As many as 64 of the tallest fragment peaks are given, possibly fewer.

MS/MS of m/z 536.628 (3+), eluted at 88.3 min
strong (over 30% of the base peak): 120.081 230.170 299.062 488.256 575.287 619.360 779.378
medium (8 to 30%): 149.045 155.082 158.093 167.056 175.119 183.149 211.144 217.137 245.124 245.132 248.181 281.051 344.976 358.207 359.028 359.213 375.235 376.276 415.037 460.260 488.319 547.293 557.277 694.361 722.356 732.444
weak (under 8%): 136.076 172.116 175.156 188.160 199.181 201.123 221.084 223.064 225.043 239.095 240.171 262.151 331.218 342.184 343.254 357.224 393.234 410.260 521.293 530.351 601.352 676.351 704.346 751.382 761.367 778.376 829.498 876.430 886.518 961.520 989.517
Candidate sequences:
1. (tmt)-EESFGPIMIISR	very high, 99%
PTMs: a TMT 6/10/11-plex tag on the N-terminus; Molecular formula: C69[13C]4H119N16[15N]O21S; Taxon: Mus musculus; Precursor neutral mass: 1606.862 Da
Peaks accounted for: [(175.119, "y1"), (262.151, "y2"), (375.235, "y3"), (488.319, "y4"), (619.360, "y5"), (732.444, "y6"), (829.498, "y7"), (886.518, "y8"), (359.213, "b1"), (488.256, "b2"), (575.287, "b3"), (722.356, "b4"), (779.378, "b5"), (876.430, "b6"), (989.517, "b7"), (158.093, "y1-NH3"), (245.124, "y2-NH3"), (357.224, "y3-H2O"), (358.207, "y3-NH3"), (601.352, "y5-H2O"), (557.277, "b3-H2O"), (704.346, "b4-H2O"), (761.367, "b5-H2O"), (331.218, "a1"), (460.260, "a2"), (547.293, "a3"), (694.361, "a4"), (751.382, "a5"), (961.520, "a7"), (155.082, "GP internal"), (183.149, "PI-CO internal"), (201.123, "IS internal"), (211.144, "PI internal"), (217.137, "IM-CO internal"), (245.132, "IM internal"), (342.184, "PIM internal"), (120.081, "Imm-F"), (230.170, "intact tag")]

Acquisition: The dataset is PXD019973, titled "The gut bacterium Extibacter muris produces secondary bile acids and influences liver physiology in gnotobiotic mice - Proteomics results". Organism of origin: Mus musculus. The sample: material: liver. enzyme=trypsin. The data come from Q Exactive HF.